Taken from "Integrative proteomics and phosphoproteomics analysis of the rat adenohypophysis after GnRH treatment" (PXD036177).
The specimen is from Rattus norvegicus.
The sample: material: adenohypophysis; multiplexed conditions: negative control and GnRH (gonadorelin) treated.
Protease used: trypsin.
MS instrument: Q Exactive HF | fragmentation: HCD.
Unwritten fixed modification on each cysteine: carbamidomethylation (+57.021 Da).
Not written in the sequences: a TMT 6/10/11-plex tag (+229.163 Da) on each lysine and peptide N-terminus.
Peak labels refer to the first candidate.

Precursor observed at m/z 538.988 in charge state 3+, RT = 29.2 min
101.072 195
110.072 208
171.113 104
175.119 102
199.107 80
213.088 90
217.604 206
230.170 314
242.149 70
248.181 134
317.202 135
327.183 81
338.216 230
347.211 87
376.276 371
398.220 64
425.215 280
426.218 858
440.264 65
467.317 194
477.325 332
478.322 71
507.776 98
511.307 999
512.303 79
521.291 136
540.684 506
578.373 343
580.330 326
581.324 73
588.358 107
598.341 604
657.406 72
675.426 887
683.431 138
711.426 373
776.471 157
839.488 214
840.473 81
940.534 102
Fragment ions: 376.276 is y1, 477.325 is y2, 578.373 is y3, 675.426 is y4, 338.216 is y4 2+, 776.471 is y5, 317.202 is b1, 511.307 is b3, 598.341 is b4, 711.426 is b5, 839.488 is b6, 940.534 is b7, 580.330 is b4-H2O, 683.431 is a5, 171.113 is internal-TP-CO, 199.107 is internal-TP, 242.149 is internal-LQ, 101.072 is imm Q, 230.170 is cleaved tag
First choice: SPPSLQTPTTK (confident)
Chemical formula: C66[13C]8H125N15[15N]2O22; Explained intensity: 62%; Bonds covered: 9 of 10; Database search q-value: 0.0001; Source protein: Metastasis associated 1 family, member 3 (Mta3, A0A0G2JTK6); Precursor neutral mass: 1613.942 Da; Order not fixed by the main ion series: none